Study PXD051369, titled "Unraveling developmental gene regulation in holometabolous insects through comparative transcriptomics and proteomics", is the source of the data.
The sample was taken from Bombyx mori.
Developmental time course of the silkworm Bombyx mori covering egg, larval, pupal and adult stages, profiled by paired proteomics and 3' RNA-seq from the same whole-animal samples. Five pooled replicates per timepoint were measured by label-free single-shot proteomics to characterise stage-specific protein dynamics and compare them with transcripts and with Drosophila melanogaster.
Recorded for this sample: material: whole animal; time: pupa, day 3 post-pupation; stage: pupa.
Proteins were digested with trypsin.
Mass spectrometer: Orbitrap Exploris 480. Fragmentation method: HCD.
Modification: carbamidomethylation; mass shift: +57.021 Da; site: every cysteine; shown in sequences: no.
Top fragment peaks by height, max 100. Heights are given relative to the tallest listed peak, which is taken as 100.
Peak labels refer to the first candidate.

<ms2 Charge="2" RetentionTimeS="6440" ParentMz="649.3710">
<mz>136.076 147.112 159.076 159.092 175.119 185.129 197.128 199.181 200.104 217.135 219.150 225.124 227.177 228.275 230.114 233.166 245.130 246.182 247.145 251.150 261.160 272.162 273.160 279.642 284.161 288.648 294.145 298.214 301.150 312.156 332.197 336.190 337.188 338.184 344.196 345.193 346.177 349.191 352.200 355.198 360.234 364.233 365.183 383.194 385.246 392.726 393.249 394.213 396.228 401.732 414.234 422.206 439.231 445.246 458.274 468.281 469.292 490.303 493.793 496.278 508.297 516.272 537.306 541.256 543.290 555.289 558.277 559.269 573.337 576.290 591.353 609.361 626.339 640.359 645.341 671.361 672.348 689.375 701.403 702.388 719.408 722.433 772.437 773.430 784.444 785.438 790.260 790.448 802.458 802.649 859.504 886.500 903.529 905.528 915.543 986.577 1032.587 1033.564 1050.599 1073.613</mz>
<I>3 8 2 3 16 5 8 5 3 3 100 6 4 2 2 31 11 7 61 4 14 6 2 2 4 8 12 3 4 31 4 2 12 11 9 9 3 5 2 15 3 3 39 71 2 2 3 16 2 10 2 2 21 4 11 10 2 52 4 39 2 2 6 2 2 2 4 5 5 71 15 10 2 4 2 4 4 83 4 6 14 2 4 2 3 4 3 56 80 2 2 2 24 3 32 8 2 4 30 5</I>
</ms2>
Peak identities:
175.119	y1
338.184	y2
439.231	y3
576.290	y4
689.375	y5
345.193	y5(2+)
802.458	y6
401.732	y6(2+)
915.543	y7
458.274	y7(2+)
986.577	y8
493.793	y8(2+)
1073.613	y9
537.306	y9(2+)
225.124	b2
312.156	b3
383.194	b4
496.278	b5
609.361	b6
859.504	b8
422.206	y3-17
558.277	y4-18
559.269	y4-17
671.361	y5-18
672.348	y5-17
784.444	y6-18
785.438	y6-17
392.726	y6-18(2+)
294.145	b3-18
365.183	b4-18
591.353	b6-18
197.128	a2
284.161	a3
355.198	a4
468.281	a5
640.359	precursor-18(2+)
159.076	internal SA
185.129	internal AL
199.181	internal LL-28
227.177	internal LL
251.150	internal LH
272.162	internal LSA
298.214	internal ALL
352.200	internal LHT
364.233	internal LLH
385.246	internal LSAL
136.076	immonium Y
Leading candidate: (pyro)-QLSALLLHTYR 99%
Modifications: cyclisation to pyroglutamate on the N-terminus
Formula: C60H96N16O16
Error: +6.5 ppm
Matched intensity: 56%
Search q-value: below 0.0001
Precursor neutral mass: 1296.727 Da
Stretches of unproven order: Q1-L2
Likely co-fragmented peptide: FVFLAQTPFVK (2+), giving y1 147.112, y2 246.182, b2 247.145, y3 393.249, b3 394.213, y4 490.303, y6 719.408, y7 790.448, y8 903.529, y9 1050.599